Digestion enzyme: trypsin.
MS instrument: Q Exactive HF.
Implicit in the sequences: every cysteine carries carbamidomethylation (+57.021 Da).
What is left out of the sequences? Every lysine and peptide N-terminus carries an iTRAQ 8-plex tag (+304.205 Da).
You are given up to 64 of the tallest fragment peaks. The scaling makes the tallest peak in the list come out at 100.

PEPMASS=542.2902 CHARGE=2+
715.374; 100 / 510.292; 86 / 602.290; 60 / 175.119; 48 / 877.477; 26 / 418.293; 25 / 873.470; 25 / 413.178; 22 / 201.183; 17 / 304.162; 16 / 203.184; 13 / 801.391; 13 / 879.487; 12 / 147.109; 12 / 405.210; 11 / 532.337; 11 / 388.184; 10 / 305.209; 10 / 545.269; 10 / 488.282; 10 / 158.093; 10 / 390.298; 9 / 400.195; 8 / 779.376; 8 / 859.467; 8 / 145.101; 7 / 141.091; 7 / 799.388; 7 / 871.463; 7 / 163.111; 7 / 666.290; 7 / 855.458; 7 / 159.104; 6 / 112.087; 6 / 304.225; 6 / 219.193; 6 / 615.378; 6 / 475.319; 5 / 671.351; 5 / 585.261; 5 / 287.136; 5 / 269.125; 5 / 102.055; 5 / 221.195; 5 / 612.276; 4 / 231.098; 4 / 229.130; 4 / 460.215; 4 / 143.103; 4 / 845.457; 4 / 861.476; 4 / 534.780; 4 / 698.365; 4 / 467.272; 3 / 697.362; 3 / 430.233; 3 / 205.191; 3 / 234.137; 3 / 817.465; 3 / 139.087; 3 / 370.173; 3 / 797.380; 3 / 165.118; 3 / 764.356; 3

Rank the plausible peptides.
IGGM[+15.9949]TER (99%)

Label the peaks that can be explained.
175.119  y1
304.162  y2
405.210  y3
666.290  y6
418.293  b1
475.319  b2
532.337  b3
158.093  y1-NH3
287.136  y2-NH3
388.184  y3-NH3
545.269  y5-CH4SO
602.290  y6-CH4SO
615.378  b4-CH4SO
390.298  a1
510.292  prec-CH4SO 2+
102.055  imm E
112.087  imm R-NH3

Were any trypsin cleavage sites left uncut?
Count: 0.

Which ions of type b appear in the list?
b1, b2 and b3.